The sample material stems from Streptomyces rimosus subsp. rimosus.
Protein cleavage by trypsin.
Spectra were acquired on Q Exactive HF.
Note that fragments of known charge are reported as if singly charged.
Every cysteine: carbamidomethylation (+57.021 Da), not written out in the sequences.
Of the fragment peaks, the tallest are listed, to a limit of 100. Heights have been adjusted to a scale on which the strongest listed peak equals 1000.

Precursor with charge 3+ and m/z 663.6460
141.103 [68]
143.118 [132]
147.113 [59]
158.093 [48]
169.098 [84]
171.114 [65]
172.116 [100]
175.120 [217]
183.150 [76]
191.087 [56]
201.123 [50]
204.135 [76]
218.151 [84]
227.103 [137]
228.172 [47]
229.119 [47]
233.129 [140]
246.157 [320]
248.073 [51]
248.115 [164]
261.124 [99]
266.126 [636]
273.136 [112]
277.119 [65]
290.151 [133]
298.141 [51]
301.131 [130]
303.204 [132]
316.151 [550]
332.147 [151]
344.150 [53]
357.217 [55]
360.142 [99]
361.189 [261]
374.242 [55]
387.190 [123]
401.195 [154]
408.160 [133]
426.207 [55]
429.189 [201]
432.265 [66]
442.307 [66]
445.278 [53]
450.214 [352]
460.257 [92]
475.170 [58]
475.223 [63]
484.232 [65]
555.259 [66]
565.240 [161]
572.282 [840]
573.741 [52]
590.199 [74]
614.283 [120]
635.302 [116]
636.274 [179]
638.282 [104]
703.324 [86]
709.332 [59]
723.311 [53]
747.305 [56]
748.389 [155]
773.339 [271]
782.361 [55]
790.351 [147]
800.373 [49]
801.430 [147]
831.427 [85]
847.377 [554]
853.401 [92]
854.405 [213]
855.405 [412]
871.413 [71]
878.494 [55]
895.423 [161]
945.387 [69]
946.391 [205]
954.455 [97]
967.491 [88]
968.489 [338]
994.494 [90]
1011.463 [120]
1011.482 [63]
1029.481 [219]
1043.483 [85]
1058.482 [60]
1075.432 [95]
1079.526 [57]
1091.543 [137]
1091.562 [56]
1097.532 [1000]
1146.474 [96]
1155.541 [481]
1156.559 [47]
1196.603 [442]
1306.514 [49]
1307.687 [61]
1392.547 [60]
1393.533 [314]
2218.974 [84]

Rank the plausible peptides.
FAGHAGTGTATGIGSMPGGDAR (high, 99%)

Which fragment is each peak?
175.12: y1+, 246.16: y2+, 361.19: y3+, 475.22: y5+, 572.28: y6+, 703.32: y7+, 790.35: y8+, 847.38: y9+, 484.23: b5+, 800.37: b9+, 871.41: b10+, 1029.48: b12+, 709.33: b16++, 158.09: y1-NH3+, 555.26: y6-NH3+, 782.36: b9-H2O+, 853.40: b10-H2O+, 954.46: b11-H2O+, 1011.46: b12-H2O+, 266.13: internal-AGH

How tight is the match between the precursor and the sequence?
From the calculated m/z, 663.6463, an error of -0.4 ppm follows.